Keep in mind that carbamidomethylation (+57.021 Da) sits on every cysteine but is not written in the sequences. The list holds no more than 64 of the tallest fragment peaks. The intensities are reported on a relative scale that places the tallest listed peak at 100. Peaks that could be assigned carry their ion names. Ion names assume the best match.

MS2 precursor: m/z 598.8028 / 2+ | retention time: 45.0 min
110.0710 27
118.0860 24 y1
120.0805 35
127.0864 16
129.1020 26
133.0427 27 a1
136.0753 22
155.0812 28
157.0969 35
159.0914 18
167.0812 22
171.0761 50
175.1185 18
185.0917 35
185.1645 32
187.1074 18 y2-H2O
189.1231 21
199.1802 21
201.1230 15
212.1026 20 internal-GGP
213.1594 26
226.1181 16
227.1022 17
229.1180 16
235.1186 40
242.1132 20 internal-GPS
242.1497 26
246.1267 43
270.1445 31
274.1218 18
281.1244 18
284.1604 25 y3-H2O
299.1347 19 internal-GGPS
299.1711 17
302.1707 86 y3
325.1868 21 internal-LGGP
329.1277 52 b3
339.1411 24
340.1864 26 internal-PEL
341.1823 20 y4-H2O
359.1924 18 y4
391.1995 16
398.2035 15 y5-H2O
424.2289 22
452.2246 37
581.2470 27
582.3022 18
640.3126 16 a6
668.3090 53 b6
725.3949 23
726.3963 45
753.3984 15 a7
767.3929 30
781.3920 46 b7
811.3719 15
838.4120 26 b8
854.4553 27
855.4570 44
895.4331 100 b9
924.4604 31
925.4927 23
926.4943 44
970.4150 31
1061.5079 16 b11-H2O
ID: CPAPELLGGPSV, 0.99
PTMs: only the fixed ones
Backbone bonds with an ion: 6 of 11
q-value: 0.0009
Neutral mass: 1195.591 Da
Peptide ends: one end was not made by the enzyme

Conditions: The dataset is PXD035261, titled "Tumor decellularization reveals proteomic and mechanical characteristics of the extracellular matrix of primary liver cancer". The sample was sourced from Homo sapiens. The study characterizes the extracellular matrix of primary liver cancers (hepatocellular carcinoma and cholangiocarcinoma) by decellularizing tumor and adjacent liver tissue and profiling the matrix proteome, alongside mechanical testing. Tumor and adjacent non-tumor matrix scaffolds from patients were analyzed by label-free proteomics, some with repeat injections. Decellularized ECM scaffolds homogenized, reduced (DTT), alkylated (CAA), deglycosylated (PNGase F), trypsin digested in SDC, C18 stage-tip desalted; nanoLC-MS/MS on ReproSil C18, 90 min gradient, Orbitrap Fusion Lumos, positive mode, DDA with HCD. Protease used: trypsin. Instrument: Orbitrap Fusion Lumos; fragmentation: HCD.